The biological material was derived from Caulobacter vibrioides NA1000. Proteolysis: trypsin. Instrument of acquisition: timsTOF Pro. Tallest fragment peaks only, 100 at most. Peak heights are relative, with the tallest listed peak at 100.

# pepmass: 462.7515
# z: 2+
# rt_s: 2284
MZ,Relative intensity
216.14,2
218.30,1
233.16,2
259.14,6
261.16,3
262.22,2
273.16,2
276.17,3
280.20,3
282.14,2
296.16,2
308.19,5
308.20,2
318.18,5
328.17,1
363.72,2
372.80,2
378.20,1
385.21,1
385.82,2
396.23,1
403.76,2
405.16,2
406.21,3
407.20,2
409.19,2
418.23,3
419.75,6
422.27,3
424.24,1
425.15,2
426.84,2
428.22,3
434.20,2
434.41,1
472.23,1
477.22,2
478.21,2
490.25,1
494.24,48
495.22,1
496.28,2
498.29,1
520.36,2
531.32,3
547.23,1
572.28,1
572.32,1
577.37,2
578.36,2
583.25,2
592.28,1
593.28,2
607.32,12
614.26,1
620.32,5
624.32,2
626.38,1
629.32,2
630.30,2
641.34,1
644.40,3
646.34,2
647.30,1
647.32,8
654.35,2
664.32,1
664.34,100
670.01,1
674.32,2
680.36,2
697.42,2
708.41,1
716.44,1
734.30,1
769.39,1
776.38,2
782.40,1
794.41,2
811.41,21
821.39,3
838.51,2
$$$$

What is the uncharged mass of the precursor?
Computed: 923.488 Da. Method: (m/z − 1.00728) × 2.

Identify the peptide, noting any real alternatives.
LFGLSMTR
Probability correct: 0.99
Lower-ranked matches: none found

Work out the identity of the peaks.
mz,ion
664.34,y6
494.24,y4
811.41,y7
607.32,y5
259.14,y2-NH3
318.18,b3
276.17,y2
261.16,b2
406.21,y7++
646.34,y6-H2O
477.22,y4-NH3
233.16,a2

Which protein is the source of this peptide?
Lipoprotein (CCNA_01373, A0A0H3C750), residues 106 to 113.

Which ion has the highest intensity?
Identity of m/z 664.34: y6 - the last 6 residues (GLSMTR), charge 1+.